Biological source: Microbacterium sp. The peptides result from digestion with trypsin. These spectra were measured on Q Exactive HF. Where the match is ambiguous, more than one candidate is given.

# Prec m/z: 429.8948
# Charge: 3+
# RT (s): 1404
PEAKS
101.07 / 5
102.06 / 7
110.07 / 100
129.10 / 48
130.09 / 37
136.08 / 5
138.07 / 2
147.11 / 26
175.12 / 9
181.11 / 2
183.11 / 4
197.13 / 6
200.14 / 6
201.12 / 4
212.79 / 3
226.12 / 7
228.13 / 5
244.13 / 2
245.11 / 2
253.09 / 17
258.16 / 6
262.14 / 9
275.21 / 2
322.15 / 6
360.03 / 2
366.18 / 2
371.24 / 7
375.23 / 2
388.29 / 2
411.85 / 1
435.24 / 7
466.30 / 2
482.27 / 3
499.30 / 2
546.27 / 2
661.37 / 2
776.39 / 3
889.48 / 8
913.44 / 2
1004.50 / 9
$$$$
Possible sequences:
1) HDIYREVIDK	99%
Elemental formula: C57H90N16O18
Share of listed intensity explained: 69%
Source protein: Glutamate--tRNA ligase (gltX, A0A4Y4B246)
Precursor neutral mass: 1286.663 Da
Ions assigned: 102.06: imm(E), 110.07: imm(H), 129.10: y1-H2O, 130.09: y1-NH3, 136.08: imm(Y), 147.11: y1, 244.13: y2-H2O, 245.11: y2-NH3, 253.09: b2, 262.14: y2, 366.18: b3, 375.23: y3, 913.44: b7